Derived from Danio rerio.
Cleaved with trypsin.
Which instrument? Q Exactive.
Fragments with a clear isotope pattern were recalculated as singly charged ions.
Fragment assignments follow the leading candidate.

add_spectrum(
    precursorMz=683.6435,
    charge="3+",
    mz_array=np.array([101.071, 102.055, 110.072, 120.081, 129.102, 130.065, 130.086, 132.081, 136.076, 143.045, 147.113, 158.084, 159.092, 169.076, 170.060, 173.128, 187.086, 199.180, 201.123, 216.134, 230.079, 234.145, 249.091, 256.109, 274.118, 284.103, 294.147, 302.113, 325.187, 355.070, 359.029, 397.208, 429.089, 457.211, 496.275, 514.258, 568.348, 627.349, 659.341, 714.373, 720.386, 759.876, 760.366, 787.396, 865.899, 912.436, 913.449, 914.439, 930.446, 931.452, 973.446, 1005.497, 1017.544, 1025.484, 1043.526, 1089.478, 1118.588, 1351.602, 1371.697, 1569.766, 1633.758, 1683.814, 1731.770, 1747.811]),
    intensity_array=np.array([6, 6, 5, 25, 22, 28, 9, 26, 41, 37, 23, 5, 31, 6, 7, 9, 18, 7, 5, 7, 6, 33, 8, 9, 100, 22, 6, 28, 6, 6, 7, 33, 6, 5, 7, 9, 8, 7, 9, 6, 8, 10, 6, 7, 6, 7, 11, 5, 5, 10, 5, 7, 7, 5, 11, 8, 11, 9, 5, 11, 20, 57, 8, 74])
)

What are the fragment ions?
147.11 is y1+ +K, 234.15 is y2+ +S, 397.21 is y3+ +Y, 496.28 is y4+ +V, 659.34 is y5+ +Y, 787.40 is y6+ +Q, 1371.70 is y10+, 759.88 is y11++ +M[+15.9949], 1633.76 is y12+ +D, 1747.81 is y13+ +N, 302.11 is b2+ +DW, 129.10 is y1-H2O+, 130.09 is y1-NH3+, 216.13 is y2-H2O+, 1569.77 is y12-CH4SO+, 1683.81 is y13-CH4SO+, 865.90 is y13-NH3++, 284.10 is b2-H2O+, 274.12 is a2+, 230.08 is int(ND), 101.07 is imm. Q, 102.06 is imm. E, 136.08 is imm. Y, 159.09 is imm. W

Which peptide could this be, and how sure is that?
DWNDM[+15.9949]ERIWQYVYSK, probability 0.98